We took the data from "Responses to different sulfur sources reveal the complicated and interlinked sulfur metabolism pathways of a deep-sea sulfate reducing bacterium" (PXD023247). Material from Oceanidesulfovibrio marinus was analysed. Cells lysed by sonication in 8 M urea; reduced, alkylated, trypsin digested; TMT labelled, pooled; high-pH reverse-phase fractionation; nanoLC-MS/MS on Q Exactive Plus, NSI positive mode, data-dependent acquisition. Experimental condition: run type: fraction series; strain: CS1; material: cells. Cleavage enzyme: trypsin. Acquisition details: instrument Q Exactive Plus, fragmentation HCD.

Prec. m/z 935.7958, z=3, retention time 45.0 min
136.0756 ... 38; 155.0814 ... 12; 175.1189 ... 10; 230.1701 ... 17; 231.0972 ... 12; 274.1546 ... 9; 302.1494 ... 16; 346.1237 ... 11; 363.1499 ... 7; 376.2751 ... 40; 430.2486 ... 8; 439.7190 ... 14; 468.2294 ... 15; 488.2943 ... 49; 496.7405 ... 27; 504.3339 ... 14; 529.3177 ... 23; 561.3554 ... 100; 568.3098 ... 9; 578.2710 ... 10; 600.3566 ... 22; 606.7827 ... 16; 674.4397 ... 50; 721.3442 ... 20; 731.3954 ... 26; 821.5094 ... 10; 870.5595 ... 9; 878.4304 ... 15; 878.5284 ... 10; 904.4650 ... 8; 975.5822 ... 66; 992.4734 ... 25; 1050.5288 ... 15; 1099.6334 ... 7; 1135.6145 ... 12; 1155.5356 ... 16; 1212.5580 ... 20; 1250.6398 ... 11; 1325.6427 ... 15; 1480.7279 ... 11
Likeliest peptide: [+229.1629]-EAVAMM[+15.9949]GGYGITEDC[+57.0215]PGFLGQK[+229.1629]
Probability correct: 0.98
Other candidates: none close
Modifications: a TMT 6/10/11-plex tag on the N-terminus, oxidation on M6, carbamidomethylation on C15 and a TMT 6/10/11-plex tag on K22 | Chemical formula: C116[13C]8H195N27[15N]2O38S3 | Share of listed intensity explained: 80% | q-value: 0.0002 | Precursor neutral mass: 2804.366 Da | Residues the ladder does not order: E1-A2, T12-E13
Marked peaks:
| m/z | ion |
|---|---|
| 561.3554 | y3 |
| 975.5822 | y7 |
| 674.4397 | y4 |
| 488.2943 | y7^2+ |
| 376.2751 | y1 |
| 136.0756 | imm. Y |
| 731.3954 | b5 |
| 992.4734 | b8 |
| 529.3177 | b3 |
| 600.3566 | b4 |
| 1212.5580 | b10 |
| 230.1701 | cleaved tag |
| 1155.5356 | b9 |
| 302.1494 | internal PGF |
| 878.4304 | b6 |
| 1325.6427 | b11 |
| 504.3339 | y2 |
| 1135.6145 | y8 |
| 155.0814 | internal PG |
| 231.0972 | internal TE |
| 346.1237 | internal TED |
| 1250.6398 | y9 |
| 1480.7279 | y11 |
| 878.5284 | y6 |
| 821.5094 | y5 |
| 568.3098 | y8^2+ |
| 430.2486 | b2 |